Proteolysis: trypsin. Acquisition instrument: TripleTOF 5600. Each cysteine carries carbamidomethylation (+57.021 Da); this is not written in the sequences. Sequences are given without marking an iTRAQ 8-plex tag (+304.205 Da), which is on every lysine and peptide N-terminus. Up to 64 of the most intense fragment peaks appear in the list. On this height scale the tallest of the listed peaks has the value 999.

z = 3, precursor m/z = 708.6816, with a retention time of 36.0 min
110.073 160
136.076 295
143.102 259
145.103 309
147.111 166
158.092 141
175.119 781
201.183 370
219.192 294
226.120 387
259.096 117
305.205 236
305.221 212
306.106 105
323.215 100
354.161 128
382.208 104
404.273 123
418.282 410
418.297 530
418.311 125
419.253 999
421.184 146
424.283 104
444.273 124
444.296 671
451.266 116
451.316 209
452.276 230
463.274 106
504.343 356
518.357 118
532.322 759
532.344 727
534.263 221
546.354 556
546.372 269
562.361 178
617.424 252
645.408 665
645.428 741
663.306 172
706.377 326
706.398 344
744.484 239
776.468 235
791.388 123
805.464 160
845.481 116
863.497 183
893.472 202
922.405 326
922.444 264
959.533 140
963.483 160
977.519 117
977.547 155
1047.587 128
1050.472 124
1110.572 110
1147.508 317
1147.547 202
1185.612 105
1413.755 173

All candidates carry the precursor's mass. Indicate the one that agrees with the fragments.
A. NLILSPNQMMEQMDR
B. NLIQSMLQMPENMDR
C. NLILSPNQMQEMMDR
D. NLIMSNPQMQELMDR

Candidate D, NLIMSNPQMQELMDR. The b and y ions that match come to 5 for A, 5 for B, 5 for C and 13 for D.

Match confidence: 99%
Fragment annotation:
158.092: y1-NH3
175.119: y1
419.253: b1
421.184: y3
504.343: a2
532.344: b2
534.263: y4
617.424: a3
645.428: b3
663.306: y5
776.468: b4
845.481: b5-H2O
863.497: b5
922.405: y7
959.533: b6-H2O
977.547: b6
1050.472: y8
1147.508: y9
1185.612: b8-NH3